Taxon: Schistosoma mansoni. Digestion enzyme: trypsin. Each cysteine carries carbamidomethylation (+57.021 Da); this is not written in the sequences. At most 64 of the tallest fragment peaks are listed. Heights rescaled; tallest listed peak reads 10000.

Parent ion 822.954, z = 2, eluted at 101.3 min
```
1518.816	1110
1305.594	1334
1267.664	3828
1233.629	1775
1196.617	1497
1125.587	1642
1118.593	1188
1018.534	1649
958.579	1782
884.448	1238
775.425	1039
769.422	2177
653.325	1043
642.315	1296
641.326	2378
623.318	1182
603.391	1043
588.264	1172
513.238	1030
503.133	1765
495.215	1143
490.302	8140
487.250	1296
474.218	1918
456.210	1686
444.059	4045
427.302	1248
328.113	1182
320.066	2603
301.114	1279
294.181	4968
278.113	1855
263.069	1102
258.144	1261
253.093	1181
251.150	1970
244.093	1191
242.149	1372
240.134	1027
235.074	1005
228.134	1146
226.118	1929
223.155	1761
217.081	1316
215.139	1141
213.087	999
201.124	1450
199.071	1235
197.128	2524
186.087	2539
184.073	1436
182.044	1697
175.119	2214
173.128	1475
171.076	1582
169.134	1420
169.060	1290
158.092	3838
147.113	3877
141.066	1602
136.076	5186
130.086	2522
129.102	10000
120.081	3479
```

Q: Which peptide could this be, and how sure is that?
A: TDKENVAGVQLPVFK
Certainty: 99%

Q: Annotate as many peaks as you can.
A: 129.102 (y1-H2O), 490.302 (y4), 294.181 (y2), 147.113 (y1), 120.081 (imm F), 130.086 (y1-NH3), 474.218 (b4), 958.579 (y9), 456.210 (b4-H2O), 217.081 (b2), 199.071 (b2-H2O), 588.264 (b5), 228.134 (int. VAG), 603.391 (y5)